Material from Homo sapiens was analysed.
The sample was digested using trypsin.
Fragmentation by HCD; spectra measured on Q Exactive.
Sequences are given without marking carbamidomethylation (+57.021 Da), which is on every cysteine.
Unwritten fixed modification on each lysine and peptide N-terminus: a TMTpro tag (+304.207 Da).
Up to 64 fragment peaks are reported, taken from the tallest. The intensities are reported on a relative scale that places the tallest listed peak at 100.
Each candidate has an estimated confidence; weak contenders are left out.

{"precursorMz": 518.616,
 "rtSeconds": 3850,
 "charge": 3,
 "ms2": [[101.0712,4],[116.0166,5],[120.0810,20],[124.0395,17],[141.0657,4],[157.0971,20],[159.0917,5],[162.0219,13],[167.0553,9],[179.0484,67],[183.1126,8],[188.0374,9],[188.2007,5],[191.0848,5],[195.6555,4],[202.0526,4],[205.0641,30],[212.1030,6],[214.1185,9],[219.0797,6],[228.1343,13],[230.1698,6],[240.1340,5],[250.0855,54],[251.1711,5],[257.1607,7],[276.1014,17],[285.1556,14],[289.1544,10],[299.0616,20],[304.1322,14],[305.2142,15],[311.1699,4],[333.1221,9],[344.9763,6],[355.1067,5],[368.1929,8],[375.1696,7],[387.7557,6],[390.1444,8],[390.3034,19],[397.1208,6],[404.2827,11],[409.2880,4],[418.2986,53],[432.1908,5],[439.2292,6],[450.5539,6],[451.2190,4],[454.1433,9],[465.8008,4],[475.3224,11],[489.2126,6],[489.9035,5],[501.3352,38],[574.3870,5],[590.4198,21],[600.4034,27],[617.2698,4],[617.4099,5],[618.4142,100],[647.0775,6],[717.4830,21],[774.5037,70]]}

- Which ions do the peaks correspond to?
  y1 +C (179.05), y2 +A (250.09), y3 +M(ox) (397.12), y4 +G (454.14), b1 +I (418.30), b3 +TV (618.41), b4 +V (717.48), b5 +G (774.50), y3-CH4SO (333.12), y4-CH4SO (390.14), y5-CH4SO (489.21), y7-CH4SO (617.27), b2-H2O (501.34), b3-H2O (600.40), a1 (390.30), a3 (590.42), int(VG) (157.10), int(M(ox)A-CO) (191.08), int(GM(ox)) (205.06), int(GVG) (214.12), int(M(ox)A) (219.08), int(VGA) (228.13), int(GM(ox)A) (276.10), int(GVGA) (285.16), int(VGM(ox)) (304.13), int(AVGM(ox)) (375.17), intact tag (305.21)

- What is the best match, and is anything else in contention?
  1) ITVVGVGAVGM(ox)AC 0.99

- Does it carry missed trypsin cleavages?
  None present.

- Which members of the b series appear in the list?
  b1, b3, b4 and b5.

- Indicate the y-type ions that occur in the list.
  y1, y2, y3 and y4.